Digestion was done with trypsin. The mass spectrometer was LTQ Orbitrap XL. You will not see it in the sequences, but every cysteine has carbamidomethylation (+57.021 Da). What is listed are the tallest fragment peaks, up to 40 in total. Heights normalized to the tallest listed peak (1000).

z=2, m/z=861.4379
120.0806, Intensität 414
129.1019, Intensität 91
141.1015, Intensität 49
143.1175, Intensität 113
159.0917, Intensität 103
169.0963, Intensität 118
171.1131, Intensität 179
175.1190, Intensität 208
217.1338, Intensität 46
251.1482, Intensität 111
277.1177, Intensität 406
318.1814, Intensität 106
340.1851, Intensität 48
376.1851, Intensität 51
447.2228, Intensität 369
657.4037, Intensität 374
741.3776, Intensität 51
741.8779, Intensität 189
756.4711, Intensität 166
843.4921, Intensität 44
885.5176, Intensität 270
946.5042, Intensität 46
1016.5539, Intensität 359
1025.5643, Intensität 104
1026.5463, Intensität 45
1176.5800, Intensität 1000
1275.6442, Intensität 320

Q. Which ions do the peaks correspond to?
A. 175.1190 = y1 +R; 657.4037 = y6; 756.4711 = y7 +V; 885.5176 = y8 +E; 1016.5539 = y9 +M; 1176.5800 = y10 +C; 1275.6442 = y11 +V; 171.1131 = b2 +AV; 318.1814 = b3 +F; 447.2228 = b4 +E; 143.1175 = a2; 277.1177 = internal FE; 376.1851 = internal VFE; 120.0806 = imm(F)

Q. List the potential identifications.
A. AVFEVCMEVAQAIVR
Est. probability: 0.99
Other candidates: none close

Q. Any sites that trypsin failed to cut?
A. None.

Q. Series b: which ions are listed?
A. b2, b3 and b4.

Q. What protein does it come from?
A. Arginine biosynthesis bifunctional protein ArgJ (argJ, P59612), residues 259 to 273.